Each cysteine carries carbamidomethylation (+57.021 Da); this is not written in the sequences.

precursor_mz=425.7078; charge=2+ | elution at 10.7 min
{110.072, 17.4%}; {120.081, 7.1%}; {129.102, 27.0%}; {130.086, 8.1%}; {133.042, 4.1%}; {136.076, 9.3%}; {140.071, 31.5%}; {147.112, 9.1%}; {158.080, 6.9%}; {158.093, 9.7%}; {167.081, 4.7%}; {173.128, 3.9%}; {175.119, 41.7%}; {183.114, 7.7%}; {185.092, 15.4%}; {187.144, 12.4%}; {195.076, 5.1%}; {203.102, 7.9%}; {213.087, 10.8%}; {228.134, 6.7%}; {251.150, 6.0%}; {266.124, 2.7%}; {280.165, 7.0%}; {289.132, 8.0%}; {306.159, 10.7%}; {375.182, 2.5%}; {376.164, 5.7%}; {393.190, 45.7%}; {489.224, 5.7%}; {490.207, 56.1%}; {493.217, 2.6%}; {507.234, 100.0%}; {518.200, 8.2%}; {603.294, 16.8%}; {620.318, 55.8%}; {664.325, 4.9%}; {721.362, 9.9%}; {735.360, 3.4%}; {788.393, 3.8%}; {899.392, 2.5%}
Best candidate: ETLNSMR
P(correct): 0.99
Molecular formula: C33H59N11O13S; Theoretical neutral mass: 849.4015 Da; Protein: Multifunctional fusion protein (LOC551113, A0A7M7GYT3); Residues: 194-200; Neutral mass: 849.401 Da; Order taken from the database: none
Ion assignments:
ion	m/z
y1	175.12
y2	306.16
y3	393.19
y4	507.23
y5	620.32
y6	721.36
y1-NH3	158.09
y2-NH3	289.13
y3-H2O	375.18
y3-NH3	376.16
y4-H2O	489.22
y4-NH3	490.21
y5-NH3	603.29
b2-H2O	213.09
a2	203.10
int LN	228.13

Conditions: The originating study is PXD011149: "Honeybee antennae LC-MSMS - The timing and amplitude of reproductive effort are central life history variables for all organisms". Source species: Apis mellifera. Protease: trypsin. Data were collected on Q Exactive.